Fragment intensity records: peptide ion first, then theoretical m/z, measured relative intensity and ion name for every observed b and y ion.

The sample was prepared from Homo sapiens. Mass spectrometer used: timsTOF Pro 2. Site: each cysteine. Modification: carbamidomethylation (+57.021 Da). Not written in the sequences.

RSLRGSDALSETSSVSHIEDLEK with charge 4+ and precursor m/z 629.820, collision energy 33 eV
1069.552 = 231 <y9>; 1043.559 = 58 <b10>; 970.484 = 578 <y8>; 885.940 = 613 <b17++>; 883.452 = 659 <y7>; 817.411 = 688 <b16++>; 773.895 = 815 <b15++>; 746.393 = 532 <y6>; 724.360 = 387 <b14++>; 680.844 = 896 <b13++>;
672.836 = 630 <y12++>; 637.328 = 659 <b12++>; 633.309 = 405 <y5>; 622.312 = 1000 <y11++>; 586.805 = 370 <b11++>; 522.283 = 896 <b10++>; 478.767 = 757 <b9++>; 442.230 = 740 <y7++>; 386.707 = 503 <b7++>

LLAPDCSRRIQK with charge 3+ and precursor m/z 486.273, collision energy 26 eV
672.364 = 278 <y11++>; 615.822 = 1000 <y10++>; 580.304 = 180 <y9++>; 531.777 = 262 <y8++>; 298.213 = 253 <b3>; 227.175 = 99 <b2>

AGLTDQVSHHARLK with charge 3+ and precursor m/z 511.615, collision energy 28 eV
947.553 = 450 <y8>; 848.485 = 505 <y7>; 761.453 = 306 <y6>; 731.400 = 456 <y13++>; 702.889 = 1000 <y12++>; 646.347 = 244 <y11++>; 624.394 = 250 <y5>; 595.823 = 561 <y10++>; 538.310 = 594 <y9++>; 487.335 = 428 <y4>;
343.198 = 706 <b4>

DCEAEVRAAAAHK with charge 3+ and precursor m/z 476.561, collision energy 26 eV
656.825 = 453 <y12++>; 576.810 = 1000 <y11++>; 568.320 = 348 <y6>; 512.288 = 645 <y10++>; 497.283 = 282 <y5>; 476.770 = 457 <y9++>; 476.145 = 338 <b4>; 426.246 = 174 <y4>; 412.248 = 467 <y8++>; 405.107 = 432 <b3>;
362.714 = 401 <y7++>; 355.209 = 481 <y3>; 284.172 = 195 <y2>; 276.065 = 443 <b2>

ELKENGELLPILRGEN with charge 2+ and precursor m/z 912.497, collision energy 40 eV
1349.767 = 379 <b12>; 1236.683 = 105 <b11>; 1153.658 = 832 <y10>; 1026.547 = 547 <b9>; 1024.615 = 537 <y9>; 913.463 = 579 <b8>; 911.531 = 758 <y8>; 798.447 = 1000 <y7>; 614.314 = 411 <b5>; 588.310 = 853 <y5>;
500.271 = 526 <b4>; 371.229 = 684 <b3>

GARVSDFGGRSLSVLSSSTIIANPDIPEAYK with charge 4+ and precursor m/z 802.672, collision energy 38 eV
1244.643 = 357 <b25++>; 1230.636 = 435 <y11>; 1138.603 = 290 <b23++>; 1117.552 = 285 <y10>; 1081.582 = 425 <b22++>; 1046.515 = 406 <y9>; 1046.063 = 449 <b21++>; 1003.507 = 285 <b10>; 989.521 = 807 <b20++>; 932.979 = 396 <b19++>;
932.472 = 1000 <y8>; 838.939 = 343 <b17++>; 795.423 = 290 <b16++>; 790.384 = 406 <b8>; 766.404 = 295 <y14++>; 751.907 = 643 <b15++>; 720.393 = 618 <y6>; 695.365 = 584 <b14++>; 645.831 = 435 <b13++>; 607.309 = 614 <y5>;
602.315 = 140 <b12++>; 586.294 = 130 <b6>; 471.267 = 275 <b5>; 466.740 = 681 <y8++>; 310.176 = 377 <y2>

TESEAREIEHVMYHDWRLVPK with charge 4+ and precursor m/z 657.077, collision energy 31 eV
1050.584 = 333 <y8>; 1045.480 = 614 <b9>; 976.496 = 516 <y15++>; 916.437 = 379 <b8>; 914.402 = 836 <b15++>; 913.525 = 235 <y7>; 855.433 = 817 <y13++>; 803.353 = 124 <b7>; 798.498 = 157 <y6>; 790.911 = 869 <y12++>;
788.359 = 183 <b13++>; 722.382 = 921 <y11++>; 706.827 = 523 <b12++>; 672.848 = 490 <y10++>; 641.307 = 784 <b11++>; 612.419 = 850 <y5>; 591.773 = 856 <b10++>; 525.796 = 974 <y8++>; 457.266 = 765 <y7++>; 399.753 = 1000 <y6++>;
244.166 = 59 <y2>

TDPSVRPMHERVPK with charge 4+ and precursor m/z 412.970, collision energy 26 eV
993.530 = 560 <y8>; 765.437 = 454 <y6>; 668.369 = 539 <y11++>; 628.378 = 546 <y5>; 624.853 = 837 <y10++>; 497.269 = 1000 <y8++>

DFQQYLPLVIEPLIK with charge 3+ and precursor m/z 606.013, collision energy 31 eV
1021.666 = 626 <y9>; 1005.504 = 353 <b8>; 924.613 = 347 <y8>; 811.529 = 307 <y7>; 795.367 = 480 <b6>; 712.460 = 320 <y6>; 682.283 = 513 <b5>; 470.334 = 1000 <y4>; 373.281 = 393 <y3>

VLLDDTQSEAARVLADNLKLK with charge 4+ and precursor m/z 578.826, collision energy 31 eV
1050.568 = 251 <y19++>; 1013.635 = 148 <y9>; 1001.479 = 376 <b9>; 994.026 = 900 <y18++>; 936.513 = 498 <y17++>; 914.567 = 229 <y8>; 878.999 = 402 <y16++>; 828.476 = 258 <y15++>; 801.483 = 214 <y7>; 764.446 = 554 <y14++>;
730.446 = 207 <y6>; 720.930 = 432 <y13++>; 657.345 = 387 <b6>; 656.409 = 1000 <y12++>; 620.890 = 443 <y11++>; 615.419 = 188 <y5>; 585.372 = 646 <y10++>; 556.298 = 362 <b5>; 326.244 = 387 <b3>; 213.160 = 48 <b2>

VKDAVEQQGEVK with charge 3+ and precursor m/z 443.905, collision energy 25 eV
817.405 = 538 <y7>; 770.404 = 614 <b7>; 688.362 = 1000 <y6>; 642.346 = 576 <b6>; 615.820 = 856 <y11++>; 560.304 = 765 <y5>; 513.303 = 265 <b5>; 432.245 = 667 <y4>; 414.235 = 227 <b4>

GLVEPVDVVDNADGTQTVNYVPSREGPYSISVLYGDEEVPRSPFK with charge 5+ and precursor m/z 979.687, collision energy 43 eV
1609.770 = 546 <b16>; 1481.712 = 716 <b15>; 1423.685 = 383 <y12>; 1323.643 = 71 <b13>; 1208.616 = 624 <b12>; 1203.600 = 354 <y10>; 1137.579 = 667 <b11>; 1120.565 = 844 <y20++>; 1023.536 = 496 <b10>; 961.997 = 724 <y17++>;
908.509 = 496 <b9>; 809.440 = 518 <b8>; 731.420 = 319 <y6>; 710.372 = 1000 <b7>; 634.367 = 738 <y5>; 595.345 = 709 <b6>; 399.224 = 560 <b4>

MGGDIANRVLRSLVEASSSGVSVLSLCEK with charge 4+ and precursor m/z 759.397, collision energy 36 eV
1265.641 = 55 <y12>; 1178.609 = 78 <y11>; 1143.597 = 86 <b23++>; 1094.063 = 156 <b22++>; 1091.577 = 171 <y10>; 1050.547 = 219 <b21++>; 1034.555 = 157 <y9>; 1027.535 = 47 <b10>; 1004.523 = 10 <y19++>; 1001.013 = 354 <b20++>;
972.502 = 169 <b19++>; 935.487 = 473 <y8>; 928.986 = 156 <b18++>; 914.451 = 102 <b9>; 885.470 = 294 <b17++>; 848.455 = 312 <y7>; 841.954 = 323 <b16++>; 815.383 = 56 <b8>; 806.435 = 144 <b15++>; 749.386 = 798 <y6>;
741.914 = 196 <b14++>; 712.359 = 135 <y14++>; 692.380 = 60 <b13++>; 636.302 = 1000 <y5>; 592.322 = 82 <b11++>; 549.270 = 324 <y4>; 517.781 = 92 <y9++>; 474.202 = 120 <b5>; 468.247 = 133 <y8++>; 436.186 = 328 <y3>;
424.731 = 135 <y7++>; 408.195 = 155 <b8++>; 361.118 = 97 <b4>; 276.155 = 101 <y2>